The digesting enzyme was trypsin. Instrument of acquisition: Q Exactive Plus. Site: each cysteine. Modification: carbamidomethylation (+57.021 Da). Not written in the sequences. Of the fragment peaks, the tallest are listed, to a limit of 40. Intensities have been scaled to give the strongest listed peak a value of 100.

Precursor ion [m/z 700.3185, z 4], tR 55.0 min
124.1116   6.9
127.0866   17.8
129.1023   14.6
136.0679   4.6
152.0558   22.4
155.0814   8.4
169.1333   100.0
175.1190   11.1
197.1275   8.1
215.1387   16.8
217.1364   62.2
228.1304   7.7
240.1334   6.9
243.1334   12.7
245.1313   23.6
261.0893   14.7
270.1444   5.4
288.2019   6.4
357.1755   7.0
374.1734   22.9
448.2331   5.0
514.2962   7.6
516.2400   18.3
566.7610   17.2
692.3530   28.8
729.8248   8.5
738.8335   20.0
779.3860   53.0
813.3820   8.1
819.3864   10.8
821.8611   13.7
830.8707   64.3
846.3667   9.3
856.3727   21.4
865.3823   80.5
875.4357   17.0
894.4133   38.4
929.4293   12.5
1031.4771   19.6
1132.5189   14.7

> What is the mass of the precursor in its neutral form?
That works out to 2797.245 Da: (m/z − 1.00728) × 4.

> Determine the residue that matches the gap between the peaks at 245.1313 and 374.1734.
It works out to 129.0421, which fits glutamate (E) (residue mass 129.0426).

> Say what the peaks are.
175.1190 -> y1, 288.2019 -> y2, 448.2331 -> y3, 692.3530 -> y5, 779.3860 -> y6, 894.4133 -> y7, 1031.4771 -> y8, 516.2400 -> y8^2+, 1132.5189 -> y9, 566.7610 -> y9^2+, 738.8335 -> y12^2+, 830.8707 -> y14^2+, 245.1313 -> b2, 374.1734 -> b3, 729.8248 -> y12-18^2+, 821.8611 -> y14-18^2+, 865.3823 -> y15-98^2+, 929.4293 -> y16-98^2+, 217.1364 -> a2, 215.1387 -> int(EL-28), 243.1334 -> int(EL), 261.0893 -> int(ME), 357.1755 -> int(LNE)

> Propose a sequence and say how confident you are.
LMELLNEKS[Phospho]PSSQETHDSPFCLR 0.85; else LMELLNEKSPSS[Phospho]QETHDSPFCLR 0.05